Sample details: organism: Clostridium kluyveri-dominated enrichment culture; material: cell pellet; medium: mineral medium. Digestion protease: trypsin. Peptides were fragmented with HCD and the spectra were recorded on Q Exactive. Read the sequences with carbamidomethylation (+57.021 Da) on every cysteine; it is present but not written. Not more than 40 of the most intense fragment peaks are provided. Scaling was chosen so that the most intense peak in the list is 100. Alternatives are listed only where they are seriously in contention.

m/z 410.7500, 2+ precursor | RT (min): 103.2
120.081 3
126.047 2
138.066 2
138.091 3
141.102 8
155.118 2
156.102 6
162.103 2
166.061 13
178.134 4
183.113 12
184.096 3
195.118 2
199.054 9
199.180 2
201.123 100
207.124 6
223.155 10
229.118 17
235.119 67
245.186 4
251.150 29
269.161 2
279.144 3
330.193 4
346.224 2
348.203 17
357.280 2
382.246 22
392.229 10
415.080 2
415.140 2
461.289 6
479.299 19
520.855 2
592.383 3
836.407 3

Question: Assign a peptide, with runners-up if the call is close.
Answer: DLLPHLL (95%)

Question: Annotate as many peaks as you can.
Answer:
mz,ion
201.123,a2
207.124,int PH-CO
223.155,int HL-CO
229.118,b2
235.119,int PH
245.186,y2
251.150,int HL
348.203,int LPH
382.246,y3
461.289,y4-H2O
479.299,y4
592.383,y5

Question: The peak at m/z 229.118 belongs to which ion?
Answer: Ion: b2. m/z: 229.118. Corresponds to the first 2 residues (DL), charge 1+.

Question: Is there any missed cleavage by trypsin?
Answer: No.

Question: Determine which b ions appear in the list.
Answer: b2.